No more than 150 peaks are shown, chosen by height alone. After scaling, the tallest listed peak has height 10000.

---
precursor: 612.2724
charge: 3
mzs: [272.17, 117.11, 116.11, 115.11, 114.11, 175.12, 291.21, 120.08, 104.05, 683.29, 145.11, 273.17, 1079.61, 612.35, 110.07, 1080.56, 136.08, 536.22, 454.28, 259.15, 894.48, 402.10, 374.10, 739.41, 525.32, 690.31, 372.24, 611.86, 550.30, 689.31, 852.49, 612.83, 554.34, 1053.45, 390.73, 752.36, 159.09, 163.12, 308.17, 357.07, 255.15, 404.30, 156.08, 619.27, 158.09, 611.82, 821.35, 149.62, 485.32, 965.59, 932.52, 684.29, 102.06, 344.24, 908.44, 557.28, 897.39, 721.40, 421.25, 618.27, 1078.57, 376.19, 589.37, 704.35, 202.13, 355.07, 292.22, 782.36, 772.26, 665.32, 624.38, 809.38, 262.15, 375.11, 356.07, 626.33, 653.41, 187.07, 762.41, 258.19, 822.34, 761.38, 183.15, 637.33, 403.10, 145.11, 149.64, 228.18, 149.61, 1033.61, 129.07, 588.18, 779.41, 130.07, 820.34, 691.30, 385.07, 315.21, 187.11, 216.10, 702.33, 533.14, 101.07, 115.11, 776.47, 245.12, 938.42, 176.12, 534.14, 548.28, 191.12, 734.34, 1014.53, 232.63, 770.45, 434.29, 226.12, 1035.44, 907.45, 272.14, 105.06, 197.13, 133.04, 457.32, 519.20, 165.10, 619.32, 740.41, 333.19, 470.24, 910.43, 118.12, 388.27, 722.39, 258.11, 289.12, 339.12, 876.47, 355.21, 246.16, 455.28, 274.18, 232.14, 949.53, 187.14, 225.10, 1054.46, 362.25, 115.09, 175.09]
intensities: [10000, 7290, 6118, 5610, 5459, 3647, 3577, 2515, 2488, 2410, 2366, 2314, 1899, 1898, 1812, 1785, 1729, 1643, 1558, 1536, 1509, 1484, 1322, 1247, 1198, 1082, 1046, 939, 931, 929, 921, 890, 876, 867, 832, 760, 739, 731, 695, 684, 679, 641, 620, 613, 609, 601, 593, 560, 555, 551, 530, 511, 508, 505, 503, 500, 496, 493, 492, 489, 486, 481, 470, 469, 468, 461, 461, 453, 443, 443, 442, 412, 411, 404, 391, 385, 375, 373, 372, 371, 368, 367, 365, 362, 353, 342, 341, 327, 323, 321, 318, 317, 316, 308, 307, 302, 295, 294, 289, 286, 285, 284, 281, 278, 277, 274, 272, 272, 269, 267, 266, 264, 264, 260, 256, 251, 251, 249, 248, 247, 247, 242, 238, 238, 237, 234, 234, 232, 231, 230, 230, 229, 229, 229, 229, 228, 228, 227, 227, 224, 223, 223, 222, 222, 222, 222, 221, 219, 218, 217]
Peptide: [iTRAQ4plex]-YLESDGEDVFC[Carbamidomethyl]NSR (confidence 99%)
Molecular formula: C74[13C]3H115N20[15N]O29S
Theoretical neutral mass: 1833.7961 Da
Mass error: -0.4 ppm
Explained intensity: 40%
Bond coverage: 13 of 13
Species: Mus musculus
Observed mass: 1833.795 Da
Residues the ladder does not order: none
Annotation: 175.12 [y1+], 262.15 [y2+], 376.19 [y3+], 536.22 [y4+], 683.29 [y5+], 782.36 [y6+], 897.39 [y7+], 308.17 [b1+], 421.25 [b2+], 550.30 [b3+], 637.33 [b4+], 752.36 [b5+], 809.38 [b6+], 938.42 [b7+], 1053.45 [b8+], 158.09 [y1-NH3+], 245.12 [y2-NH3+], 519.20 [y4-NH3+], 619.32 [b4-H2O+], 734.34 [b5-H2O+], 1035.44 [b8-H2O+], 910.43 [a7+], 102.06 [imm(E)], 120.08 [imm(F)], 133.04 [imm(C(cam))], 136.08 [imm(Y)], 145.11 [cleaved tag], 114.11 [tag reporter], 115.11 [tag reporter], 115.11 [tag reporter], 116.11 [tag reporter], 117.11 [tag reporter], 118.12 [tag reporter isotope], 176.12 [y1+ isotope], 684.29 [y5+ isotope], 1054.46 [b8+ isotope]

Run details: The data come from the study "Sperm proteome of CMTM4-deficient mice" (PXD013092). The specimen is from Mus musculus. Sample details: material: sperm; itraq mix: Cmtm4 knockout and wild type. Digestion enzyme: trypsin. Source instrument: Q Exactive.